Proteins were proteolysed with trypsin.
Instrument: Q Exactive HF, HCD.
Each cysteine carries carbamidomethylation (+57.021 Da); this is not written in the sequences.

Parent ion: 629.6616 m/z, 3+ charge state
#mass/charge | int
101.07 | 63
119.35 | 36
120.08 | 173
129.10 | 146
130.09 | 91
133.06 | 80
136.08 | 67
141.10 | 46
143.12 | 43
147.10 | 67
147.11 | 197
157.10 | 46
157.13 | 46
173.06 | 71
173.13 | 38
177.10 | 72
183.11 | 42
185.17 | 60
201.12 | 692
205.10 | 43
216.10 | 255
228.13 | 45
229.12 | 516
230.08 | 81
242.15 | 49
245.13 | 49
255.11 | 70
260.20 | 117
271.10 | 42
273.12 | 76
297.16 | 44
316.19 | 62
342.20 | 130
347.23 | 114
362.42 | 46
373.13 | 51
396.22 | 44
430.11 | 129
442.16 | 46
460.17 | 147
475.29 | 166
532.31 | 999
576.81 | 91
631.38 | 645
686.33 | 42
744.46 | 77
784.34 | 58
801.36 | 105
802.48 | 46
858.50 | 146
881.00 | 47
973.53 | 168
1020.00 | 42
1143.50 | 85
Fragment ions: 101.07 = immonium Q, 129.10 = y1-H2O, 130.09 = y1-NH3, 147.11 = y1, 157.10 = internal VG, 173.06 = internal DG, 201.12 = a2, 216.10 = internal SQ, 228.13 = internal GGL, 229.12 = b2, 230.08 = internal DGG, 260.20 = y2, 273.12 = internal GGAS, 316.19 = y7^2, 342.20 = b3, 347.23 = y3, 373.13 = internal QED, 460.17 = internal SQED, 475.29 = y5, 532.31 = y6, 631.38 = y7, 686.33 = b6, 744.46 = y8, 784.34 = b7-NH3, 801.36 = b7, 858.50 = y10, 973.53 = y11
Candidate sequences:
1. DLLSQEDIDGGLVGGASLK [99%]
Modified residues: none; Mass error: -0.2 ppm; Backbone bonds with an ion: 13 of 18; Neutral mass: 1885.963 Da; Order not shown by the fragments: D1-L2, S4-E6, G15-A16